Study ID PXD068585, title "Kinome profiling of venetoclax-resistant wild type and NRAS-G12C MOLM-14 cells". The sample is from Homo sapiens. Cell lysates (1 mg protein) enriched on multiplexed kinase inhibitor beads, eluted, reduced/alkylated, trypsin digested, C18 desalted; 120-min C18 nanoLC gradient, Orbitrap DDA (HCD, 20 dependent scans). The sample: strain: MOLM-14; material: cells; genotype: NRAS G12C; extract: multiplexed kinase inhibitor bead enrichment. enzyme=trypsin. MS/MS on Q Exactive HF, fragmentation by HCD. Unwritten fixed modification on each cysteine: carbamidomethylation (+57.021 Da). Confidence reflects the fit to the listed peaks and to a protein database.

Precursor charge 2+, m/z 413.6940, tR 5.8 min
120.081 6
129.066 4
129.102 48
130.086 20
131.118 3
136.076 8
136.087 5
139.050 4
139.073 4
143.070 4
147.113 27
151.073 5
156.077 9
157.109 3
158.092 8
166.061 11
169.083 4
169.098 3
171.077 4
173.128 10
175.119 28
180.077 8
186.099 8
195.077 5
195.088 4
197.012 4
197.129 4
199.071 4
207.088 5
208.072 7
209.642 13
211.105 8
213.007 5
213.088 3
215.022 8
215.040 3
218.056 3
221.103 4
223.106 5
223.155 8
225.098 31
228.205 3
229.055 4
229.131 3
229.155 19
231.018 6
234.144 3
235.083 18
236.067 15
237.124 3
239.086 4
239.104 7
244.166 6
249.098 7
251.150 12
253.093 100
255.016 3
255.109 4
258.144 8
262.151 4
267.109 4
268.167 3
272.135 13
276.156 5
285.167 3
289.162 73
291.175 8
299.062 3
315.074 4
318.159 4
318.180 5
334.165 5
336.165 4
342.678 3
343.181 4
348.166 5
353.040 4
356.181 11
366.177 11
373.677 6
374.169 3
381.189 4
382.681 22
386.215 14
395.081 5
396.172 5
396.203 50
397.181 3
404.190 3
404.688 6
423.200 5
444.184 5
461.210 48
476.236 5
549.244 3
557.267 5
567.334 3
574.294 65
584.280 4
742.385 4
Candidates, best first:
  DHLGDNR | confident, 99%
Formula: C32H51N13O13
Share of listed intensity explained: 44%
Backbone bonds with an ion: 6 of 6
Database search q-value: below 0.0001
Source protein: Glutamate-rich WD repeat-containing protein 1 (GRWD1, Q9BQ67)
Location: 74-80
Taxon: Homo sapiens
Neutral mass: 825.373 Da
Order not fixed by the main ion series: none
Fragment annotation: 157.109 (y1-H2O+); 158.092 (y1-NH3+); 175.119 (y1+); 223.155 (int(HL-CO)); 225.098 (a2+); 235.083 (b2-H2O+); 251.150 (int(HL)); 253.093 (b2+); 272.135 (y2-NH3+); 289.162 (y2+); 348.166 (b3-H2O+); 356.181 (y6++); 366.177 (b3+); 404.190 (y3+); 404.688 (precursor-H2O++); 423.200 (b4+); 444.184 (y4-NH3+); 461.210 (y4+); 557.267 (y5-NH3+); 574.294 (y5+)